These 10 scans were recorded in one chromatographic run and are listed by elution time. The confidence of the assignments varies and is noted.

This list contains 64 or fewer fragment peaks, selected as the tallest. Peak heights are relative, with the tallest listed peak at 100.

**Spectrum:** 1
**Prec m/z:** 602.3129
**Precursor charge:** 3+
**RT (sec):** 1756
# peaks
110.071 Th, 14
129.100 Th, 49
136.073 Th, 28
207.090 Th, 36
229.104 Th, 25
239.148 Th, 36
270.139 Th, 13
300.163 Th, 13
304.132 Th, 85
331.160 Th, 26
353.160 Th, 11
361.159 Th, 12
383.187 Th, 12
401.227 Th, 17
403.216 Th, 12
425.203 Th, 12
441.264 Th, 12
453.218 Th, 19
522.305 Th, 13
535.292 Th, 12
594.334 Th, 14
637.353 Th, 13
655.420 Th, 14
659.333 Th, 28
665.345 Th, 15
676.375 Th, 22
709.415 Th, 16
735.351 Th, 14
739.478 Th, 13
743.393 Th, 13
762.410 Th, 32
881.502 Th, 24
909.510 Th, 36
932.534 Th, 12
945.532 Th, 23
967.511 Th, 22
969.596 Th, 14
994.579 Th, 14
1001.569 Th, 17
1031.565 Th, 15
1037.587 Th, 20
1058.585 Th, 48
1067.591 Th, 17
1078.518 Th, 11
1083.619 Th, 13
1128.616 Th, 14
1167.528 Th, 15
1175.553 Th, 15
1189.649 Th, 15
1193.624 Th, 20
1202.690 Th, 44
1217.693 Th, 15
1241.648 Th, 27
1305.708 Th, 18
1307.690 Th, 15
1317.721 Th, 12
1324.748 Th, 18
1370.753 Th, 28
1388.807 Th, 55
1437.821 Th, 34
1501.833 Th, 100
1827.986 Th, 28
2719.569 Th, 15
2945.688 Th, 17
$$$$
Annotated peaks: y2+ at 207.090, y3+ at 304.132, b11++ at 659.333, b6+ at 735.351, b8-CH4SO+ at 881.502, b8+ at 945.532, b9+ at 1058.585, b10+ at 1189.649, b11+ at 1317.721, b12-CH4SO+ at 1324.748, b12-H2O+ at 1370.753, b13-CH4SO+ at 1437.821, b13+ at 1501.833
ID: KMRM(ox)ATPLLMQALPMG
Assignment confidence: 50%
Alternatives: KM(ox)RMATPLLMQALPMG, 40%
Neutral mass: 1803.917 Da

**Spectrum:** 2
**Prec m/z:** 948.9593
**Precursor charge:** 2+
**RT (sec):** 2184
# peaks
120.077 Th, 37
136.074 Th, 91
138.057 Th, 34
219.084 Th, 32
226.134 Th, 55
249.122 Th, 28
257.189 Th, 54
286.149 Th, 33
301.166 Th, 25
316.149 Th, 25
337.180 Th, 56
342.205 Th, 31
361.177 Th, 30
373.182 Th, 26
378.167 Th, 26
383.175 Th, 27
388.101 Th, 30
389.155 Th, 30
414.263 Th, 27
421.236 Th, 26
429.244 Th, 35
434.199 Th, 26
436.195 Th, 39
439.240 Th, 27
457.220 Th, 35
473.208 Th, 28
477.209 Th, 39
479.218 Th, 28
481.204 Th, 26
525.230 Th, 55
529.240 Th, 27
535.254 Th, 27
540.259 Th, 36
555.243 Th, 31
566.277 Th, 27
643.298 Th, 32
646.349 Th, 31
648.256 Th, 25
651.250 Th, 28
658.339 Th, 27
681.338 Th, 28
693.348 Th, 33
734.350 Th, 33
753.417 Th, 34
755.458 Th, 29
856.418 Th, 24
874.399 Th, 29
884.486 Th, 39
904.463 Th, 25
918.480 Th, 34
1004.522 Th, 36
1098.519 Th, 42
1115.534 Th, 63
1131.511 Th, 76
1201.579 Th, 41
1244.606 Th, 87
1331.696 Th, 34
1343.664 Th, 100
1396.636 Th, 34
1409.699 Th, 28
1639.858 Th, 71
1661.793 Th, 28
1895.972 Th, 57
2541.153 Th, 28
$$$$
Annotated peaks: imm Y at 136.074, b7+ at 755.458, b8+ at 884.486, b10-NH3+ at 1098.519, b10+ at 1115.534, b11+ at 1244.606, b12+ at 1343.664
ID: LPKSLSEECQEVVDTYG
Assignment confidence: 90%
Modifications: none | Intensity explained: 19% | Neutral mass: 1895.904 Da

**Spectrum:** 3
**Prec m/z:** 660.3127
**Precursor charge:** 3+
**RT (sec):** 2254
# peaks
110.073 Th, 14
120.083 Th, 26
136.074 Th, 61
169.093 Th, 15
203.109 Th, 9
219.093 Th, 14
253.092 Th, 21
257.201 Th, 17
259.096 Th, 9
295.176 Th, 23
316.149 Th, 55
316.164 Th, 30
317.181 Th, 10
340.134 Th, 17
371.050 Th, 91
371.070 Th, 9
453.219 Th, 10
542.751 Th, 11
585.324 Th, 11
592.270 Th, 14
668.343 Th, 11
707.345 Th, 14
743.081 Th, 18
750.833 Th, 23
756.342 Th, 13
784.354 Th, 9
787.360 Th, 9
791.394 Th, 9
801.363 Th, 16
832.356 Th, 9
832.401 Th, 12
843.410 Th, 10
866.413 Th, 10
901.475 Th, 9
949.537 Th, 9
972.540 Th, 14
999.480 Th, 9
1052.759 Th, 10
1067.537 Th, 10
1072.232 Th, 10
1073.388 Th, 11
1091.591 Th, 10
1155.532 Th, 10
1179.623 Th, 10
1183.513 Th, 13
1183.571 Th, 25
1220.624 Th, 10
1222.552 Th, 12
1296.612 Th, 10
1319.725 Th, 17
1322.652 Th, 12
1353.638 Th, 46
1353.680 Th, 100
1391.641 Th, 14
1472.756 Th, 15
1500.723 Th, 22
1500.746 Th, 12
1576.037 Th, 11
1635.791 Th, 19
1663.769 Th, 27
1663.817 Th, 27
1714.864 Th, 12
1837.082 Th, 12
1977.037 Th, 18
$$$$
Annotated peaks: imm H at 110.073, imm F at 120.083, imm Y at 136.074, y2+ at 219.093, b2+ at 253.092, y3+ at 316.149, b10++ at 592.270, b14++ at 832.401, a10+ at 1155.532, b10+ at 1183.513, b11+ at 1296.612, b12+ at 1353.638, b13+ at 1500.723, a14+ at 1635.791, b14+ at 1663.769
ID: DHEATLRCWALGFYPAE
Assignment confidence: 90%
Modifications: none | Intensity explained: 31% | Neutral mass: 1977.916 Da

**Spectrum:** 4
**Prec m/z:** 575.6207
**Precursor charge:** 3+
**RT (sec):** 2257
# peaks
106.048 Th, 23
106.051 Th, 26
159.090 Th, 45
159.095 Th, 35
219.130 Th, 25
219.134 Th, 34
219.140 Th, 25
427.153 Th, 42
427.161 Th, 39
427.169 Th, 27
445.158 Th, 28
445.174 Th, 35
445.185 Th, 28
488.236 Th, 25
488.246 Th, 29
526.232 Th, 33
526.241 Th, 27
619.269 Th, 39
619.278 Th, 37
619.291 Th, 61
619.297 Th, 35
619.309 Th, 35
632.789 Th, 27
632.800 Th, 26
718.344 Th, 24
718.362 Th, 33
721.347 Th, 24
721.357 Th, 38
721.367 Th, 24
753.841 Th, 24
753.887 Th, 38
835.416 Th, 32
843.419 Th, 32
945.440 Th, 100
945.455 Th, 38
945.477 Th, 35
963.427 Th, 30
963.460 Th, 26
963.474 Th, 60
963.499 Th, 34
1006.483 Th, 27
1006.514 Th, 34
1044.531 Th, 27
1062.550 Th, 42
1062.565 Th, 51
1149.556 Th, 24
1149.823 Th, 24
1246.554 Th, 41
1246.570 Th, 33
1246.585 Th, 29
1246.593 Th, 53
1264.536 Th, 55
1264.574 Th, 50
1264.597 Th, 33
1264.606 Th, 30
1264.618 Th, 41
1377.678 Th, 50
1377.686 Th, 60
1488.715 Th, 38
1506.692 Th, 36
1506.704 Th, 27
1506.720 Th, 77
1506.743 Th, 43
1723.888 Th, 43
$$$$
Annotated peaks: y1+ at 106.051, imm W at 159.090, y2+ at 219.134, b3-H2O+ at 427.161, b3+ at 445.174, b4-H2O+ at 526.232, b10++ at 632.800, b12++ at 753.841, b7-H2O+ at 945.440, b7+ at 963.460, b8-H2O+ at 1044.531, b8+ at 1062.550, b9+ at 1149.556, b10-H2O+ at 1246.570, b10+ at 1264.574, b11+ at 1377.678, b12-H2O+ at 1488.715, b12+ at 1506.704
ID: EEWVQKYVSDLELS
Assignment confidence: 99%
Modifications: none | Intensity explained: 29% | Neutral mass: 1723.840 Da
Probable second peptide in the scan: LDSEAVLDYVMTRPD, charge 3, m/z 575.29; its peaks: y4+ at 488.246, y5+ at 619.291, y6+ at 718.362, b8+ at 843.419, b9+ at 1006.483

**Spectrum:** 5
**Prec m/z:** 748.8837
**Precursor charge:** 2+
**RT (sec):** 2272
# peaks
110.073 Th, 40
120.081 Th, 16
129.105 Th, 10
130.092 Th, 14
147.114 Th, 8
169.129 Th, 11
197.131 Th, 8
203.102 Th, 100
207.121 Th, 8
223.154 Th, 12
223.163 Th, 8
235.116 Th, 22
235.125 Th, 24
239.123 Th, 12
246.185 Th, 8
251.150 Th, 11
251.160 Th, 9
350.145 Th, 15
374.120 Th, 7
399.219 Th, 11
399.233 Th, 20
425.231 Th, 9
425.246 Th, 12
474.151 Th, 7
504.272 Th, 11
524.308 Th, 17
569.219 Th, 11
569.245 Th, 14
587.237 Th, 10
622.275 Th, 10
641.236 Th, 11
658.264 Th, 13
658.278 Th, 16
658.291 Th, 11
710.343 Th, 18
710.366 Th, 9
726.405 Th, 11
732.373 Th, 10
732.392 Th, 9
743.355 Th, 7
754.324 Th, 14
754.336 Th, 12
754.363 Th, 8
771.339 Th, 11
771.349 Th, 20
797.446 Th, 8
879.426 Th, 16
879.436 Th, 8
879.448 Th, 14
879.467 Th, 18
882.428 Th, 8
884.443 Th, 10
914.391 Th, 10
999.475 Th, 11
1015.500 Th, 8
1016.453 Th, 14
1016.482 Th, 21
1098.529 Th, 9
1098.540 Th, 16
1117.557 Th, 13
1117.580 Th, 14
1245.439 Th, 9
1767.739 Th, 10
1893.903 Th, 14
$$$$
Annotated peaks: y2+ at 203.102, y4+ at 399.219, int IDVP at 425.246, b4+ at 474.151, b5-H2O+ at 569.219, b5+ at 587.237, b6-NH3+ at 641.236, b6+ at 658.264, y7+ at 726.405, a7+ at 743.355, b7-NH3+ at 754.324, b7+ at 771.349, b8+ at 884.443, b9+ at 999.475, b10+ at 1098.529
ID: EDDNIAIIDVPVPS
Assignment confidence: 99%
Modifications: none | Intensity explained: 29% | Neutral mass: 1495.753 Da

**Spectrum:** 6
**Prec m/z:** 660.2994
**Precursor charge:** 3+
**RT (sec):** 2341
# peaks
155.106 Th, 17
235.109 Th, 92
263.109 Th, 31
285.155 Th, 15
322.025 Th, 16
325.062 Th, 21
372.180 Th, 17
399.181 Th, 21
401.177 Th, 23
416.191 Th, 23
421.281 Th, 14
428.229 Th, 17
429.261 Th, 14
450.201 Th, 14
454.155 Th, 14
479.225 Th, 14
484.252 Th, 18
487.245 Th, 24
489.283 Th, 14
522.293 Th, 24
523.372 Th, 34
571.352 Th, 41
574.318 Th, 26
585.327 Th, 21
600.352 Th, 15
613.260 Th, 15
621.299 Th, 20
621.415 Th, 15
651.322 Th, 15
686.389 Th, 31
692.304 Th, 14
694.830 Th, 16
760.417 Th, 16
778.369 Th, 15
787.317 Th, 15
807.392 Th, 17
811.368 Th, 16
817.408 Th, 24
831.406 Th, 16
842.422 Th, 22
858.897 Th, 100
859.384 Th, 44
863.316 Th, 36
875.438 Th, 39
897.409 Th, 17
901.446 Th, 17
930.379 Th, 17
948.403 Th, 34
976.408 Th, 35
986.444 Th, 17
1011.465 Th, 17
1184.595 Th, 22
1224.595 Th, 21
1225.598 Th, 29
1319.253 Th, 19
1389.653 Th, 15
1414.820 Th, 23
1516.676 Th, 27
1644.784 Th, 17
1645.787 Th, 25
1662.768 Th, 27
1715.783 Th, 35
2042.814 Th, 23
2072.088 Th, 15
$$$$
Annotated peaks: a2+ at 235.109, b2+ at 263.109, b6+ at 651.322, b13++ at 694.830, y16++ at 858.897, y16++ iso1 at 859.384, y9-NH3+ at 976.408, b9+ at 986.444, b14+ at 1516.676
ID: DFPPPPPHTVCEAQLDSE
Assignment confidence: 75%
Neutral mass: 1977.876 Da

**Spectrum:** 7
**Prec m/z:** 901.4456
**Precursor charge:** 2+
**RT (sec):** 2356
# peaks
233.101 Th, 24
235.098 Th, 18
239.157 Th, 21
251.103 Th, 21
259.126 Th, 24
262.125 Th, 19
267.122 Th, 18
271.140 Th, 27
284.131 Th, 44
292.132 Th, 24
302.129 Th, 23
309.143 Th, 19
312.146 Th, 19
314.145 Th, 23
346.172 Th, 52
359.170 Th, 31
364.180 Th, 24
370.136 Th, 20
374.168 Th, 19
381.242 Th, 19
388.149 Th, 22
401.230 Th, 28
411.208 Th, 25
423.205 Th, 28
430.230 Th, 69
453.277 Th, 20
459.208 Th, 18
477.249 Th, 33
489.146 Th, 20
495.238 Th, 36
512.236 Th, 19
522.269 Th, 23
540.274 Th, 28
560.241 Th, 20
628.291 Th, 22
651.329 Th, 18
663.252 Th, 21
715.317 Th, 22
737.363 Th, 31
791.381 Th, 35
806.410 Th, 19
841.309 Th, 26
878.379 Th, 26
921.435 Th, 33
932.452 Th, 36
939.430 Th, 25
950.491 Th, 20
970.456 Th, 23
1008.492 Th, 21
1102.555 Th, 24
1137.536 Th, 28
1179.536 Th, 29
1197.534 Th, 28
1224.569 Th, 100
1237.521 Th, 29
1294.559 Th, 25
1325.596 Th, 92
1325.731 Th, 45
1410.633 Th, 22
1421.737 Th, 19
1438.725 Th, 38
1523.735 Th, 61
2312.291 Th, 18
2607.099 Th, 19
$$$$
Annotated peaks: b2-H2O+ at 233.101, b2+ at 251.103, b3-H2O+ at 346.172, b3+ at 364.180, y4+ at 430.230, y5-H2O+ at 540.274, y7+ at 806.410, y8+ at 921.435, y10+ at 1137.536, y11+ at 1224.569, y12+ at 1325.596, y13+ at 1438.725, b14-NH3+ at 1523.735
ID: YSIITSCLDFTQPADK
Assignment confidence: 99%
Modifications: none | Intensity explained: 32% | Neutral mass: 1800.877 Da

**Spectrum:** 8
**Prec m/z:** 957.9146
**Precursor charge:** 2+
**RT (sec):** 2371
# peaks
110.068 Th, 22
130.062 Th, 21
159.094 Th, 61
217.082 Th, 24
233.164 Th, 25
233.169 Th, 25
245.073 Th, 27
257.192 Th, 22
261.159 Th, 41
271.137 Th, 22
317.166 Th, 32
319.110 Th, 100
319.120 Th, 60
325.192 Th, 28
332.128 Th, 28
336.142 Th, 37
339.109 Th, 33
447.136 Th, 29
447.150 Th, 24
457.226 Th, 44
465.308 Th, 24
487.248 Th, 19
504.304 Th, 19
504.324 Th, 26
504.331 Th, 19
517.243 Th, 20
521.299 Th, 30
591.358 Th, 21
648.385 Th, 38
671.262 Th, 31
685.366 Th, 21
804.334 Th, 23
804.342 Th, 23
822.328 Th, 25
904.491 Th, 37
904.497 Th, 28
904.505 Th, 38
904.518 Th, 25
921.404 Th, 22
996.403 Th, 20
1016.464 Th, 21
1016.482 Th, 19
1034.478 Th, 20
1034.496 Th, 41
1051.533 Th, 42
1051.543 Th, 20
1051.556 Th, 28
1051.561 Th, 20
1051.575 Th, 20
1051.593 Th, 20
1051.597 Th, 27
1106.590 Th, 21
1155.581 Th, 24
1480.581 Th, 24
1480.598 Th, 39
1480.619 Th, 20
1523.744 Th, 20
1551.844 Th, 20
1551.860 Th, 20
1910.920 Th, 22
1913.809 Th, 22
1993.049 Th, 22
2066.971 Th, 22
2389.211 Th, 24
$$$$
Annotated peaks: imm W at 159.094, y2+ at 336.142, b4-H2O+ at 447.150, b7-H2O+ at 804.334, b7+ at 822.328, b8+ at 921.404, b9-H2O+ at 1016.464, b9+ at 1034.478, b13+ at 1480.598
ID: DDSFDKNVLDSEDVWM
Assignment confidence: 90%
Modifications: none | Intensity explained: 15% | Neutral mass: 1913.815 Da

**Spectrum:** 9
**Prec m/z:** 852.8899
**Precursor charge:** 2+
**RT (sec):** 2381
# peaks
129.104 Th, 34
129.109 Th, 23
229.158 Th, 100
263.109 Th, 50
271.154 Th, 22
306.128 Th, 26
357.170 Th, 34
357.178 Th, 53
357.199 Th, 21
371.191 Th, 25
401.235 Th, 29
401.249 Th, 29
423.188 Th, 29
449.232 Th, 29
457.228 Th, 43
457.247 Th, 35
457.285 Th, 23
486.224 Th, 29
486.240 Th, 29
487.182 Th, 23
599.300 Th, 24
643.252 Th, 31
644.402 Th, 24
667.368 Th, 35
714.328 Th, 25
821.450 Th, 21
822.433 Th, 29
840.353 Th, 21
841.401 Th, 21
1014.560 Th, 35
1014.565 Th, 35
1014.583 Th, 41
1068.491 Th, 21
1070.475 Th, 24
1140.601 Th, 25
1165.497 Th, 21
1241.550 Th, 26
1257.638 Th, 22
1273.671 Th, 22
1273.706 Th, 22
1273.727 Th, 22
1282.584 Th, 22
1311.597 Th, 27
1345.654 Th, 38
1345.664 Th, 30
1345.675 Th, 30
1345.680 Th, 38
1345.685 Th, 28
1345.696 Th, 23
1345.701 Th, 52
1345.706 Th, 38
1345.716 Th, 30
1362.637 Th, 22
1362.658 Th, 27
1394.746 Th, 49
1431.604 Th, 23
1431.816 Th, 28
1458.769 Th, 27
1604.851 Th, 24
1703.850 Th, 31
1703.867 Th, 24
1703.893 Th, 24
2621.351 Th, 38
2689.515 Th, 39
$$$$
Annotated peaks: b3+ at 357.178, b5+ at 599.300, b6+ at 714.328, b9+ at 1070.475, b11+ at 1311.597
ID: IDQIEDLQDQLEDM
Assignment confidence: 90%
Modifications: none | Intensity explained: 8% | Neutral mass: 1703.765 Da

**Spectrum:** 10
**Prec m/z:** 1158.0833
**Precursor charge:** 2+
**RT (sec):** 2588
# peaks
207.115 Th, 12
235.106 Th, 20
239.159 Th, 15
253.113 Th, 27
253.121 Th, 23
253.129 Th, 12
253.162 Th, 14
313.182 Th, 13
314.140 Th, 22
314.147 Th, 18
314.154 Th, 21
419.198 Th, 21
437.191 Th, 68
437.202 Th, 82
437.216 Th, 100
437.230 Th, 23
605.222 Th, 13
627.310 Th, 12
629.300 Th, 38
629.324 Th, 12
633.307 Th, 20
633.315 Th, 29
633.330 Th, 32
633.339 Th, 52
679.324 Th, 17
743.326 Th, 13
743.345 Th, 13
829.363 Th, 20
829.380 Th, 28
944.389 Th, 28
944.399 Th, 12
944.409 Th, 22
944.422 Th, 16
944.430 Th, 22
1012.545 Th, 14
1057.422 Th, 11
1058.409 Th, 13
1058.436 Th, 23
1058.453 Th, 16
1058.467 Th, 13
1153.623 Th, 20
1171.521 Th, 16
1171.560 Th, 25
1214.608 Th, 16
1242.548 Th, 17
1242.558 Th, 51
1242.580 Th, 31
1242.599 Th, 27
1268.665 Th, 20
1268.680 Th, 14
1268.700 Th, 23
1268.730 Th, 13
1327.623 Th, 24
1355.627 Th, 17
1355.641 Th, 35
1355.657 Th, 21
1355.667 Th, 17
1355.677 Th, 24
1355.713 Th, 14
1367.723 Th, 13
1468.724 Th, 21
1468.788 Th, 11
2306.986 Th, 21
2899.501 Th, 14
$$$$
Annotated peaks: y2-H2O+ at 235.106, y2+ at 253.121, y4-H2O+ at 419.198, y4+ at 437.202, b7+ at 829.363, b8+ at 944.399, b9+ at 1058.436, b10+ at 1171.521, b11+ at 1242.558, b12+ at 1355.641, b13+ at 1468.724
ID: EADIREDDNIAIIDVPVPSFS
Assignment confidence: 99%
Modifications: none | Intensity explained: 22% | Neutral mass: 2314.152 Da

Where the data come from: Organism(s): Homo sapiens. HLA-DQ-bound peptides were purified with an HLA-DQ-specific antibody from 16 HLA-homozygous B lymphoblastoid cell lines covering 14 frequent HLA-DQ molecules. The data were used to train and evaluate a peptide presentation predictor and to test whether trans-only HLA-DQ alpha/beta variants contribute to the HLA-DQ immunopeptidome. Each cell line's eluate was fractionated by reversed-phase HPLC, and each fraction was run separately. Recorded for this sample: run type: fraction series; strain: IHW09063; material: HLA-homozygous B lymphoblastoid cells; medium: RPMI with 15% fetal bovine serum and sodium pyruvate; extract: HLA-DQ-bound peptides (SPVL3 antibody affinity eluate); fraction: RP-HPLC fraction 25. The samples were not digested with a protease. For these measurements the instrument was TripleTOF 5600.